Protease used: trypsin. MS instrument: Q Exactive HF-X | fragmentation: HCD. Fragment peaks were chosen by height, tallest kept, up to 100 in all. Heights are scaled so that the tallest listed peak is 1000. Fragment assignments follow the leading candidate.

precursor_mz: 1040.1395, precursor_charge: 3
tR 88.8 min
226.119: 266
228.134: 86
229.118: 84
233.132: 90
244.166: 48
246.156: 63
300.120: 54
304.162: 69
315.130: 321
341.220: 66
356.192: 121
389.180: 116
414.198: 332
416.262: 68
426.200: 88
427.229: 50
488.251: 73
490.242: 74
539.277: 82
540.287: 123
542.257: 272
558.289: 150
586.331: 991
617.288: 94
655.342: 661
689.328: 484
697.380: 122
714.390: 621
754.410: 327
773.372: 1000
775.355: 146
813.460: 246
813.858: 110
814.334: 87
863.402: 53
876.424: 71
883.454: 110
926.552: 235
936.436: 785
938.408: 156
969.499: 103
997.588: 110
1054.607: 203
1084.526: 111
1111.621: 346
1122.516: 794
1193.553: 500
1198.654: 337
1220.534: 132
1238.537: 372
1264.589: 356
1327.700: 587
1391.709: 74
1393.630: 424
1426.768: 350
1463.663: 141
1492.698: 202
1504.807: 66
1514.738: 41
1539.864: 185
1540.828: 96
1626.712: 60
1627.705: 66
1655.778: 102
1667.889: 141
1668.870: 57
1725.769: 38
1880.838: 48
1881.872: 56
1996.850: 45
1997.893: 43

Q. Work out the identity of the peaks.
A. 304.162 is y2 +ER; 490.242 is y3 +W; 773.372 is y5 +PW; 936.436 is y6 +Y; 1122.516 is y7 +W; 1193.553 is y8 +A; 1264.589 is y9 +A; 1393.630 is y10 +E; 1492.698 is y11 +V; 1655.778 is y12 +Y; 558.289 is b6; 689.328 is b7 +M; 1238.537 is b12; 1463.663 is b14 +PQ; 1626.712 is b15 +Y; 813.858 is b15²⁺; 1725.769 is b16 +V; 863.402 is b16²⁺; 226.119 is b2-H2O; 1220.534 is b12-H2O; 229.118 is VE internal; 300.120 is PDS internal; 389.180 is PQY internal; 488.251 is PQYV internal; 1627.705 is b15+i

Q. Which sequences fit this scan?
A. KDVSGAMPDSYSPQYVEAAWYPWWER
Estimated probability: 99%

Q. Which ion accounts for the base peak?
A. The peak at m/z 773.372 belongs to y5, i.e. the last 5 residues (PWWER), charge 1+.

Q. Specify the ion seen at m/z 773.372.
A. That peak, m/z 773.372, is y5: the last 5 residues (PWWER), charge 1+.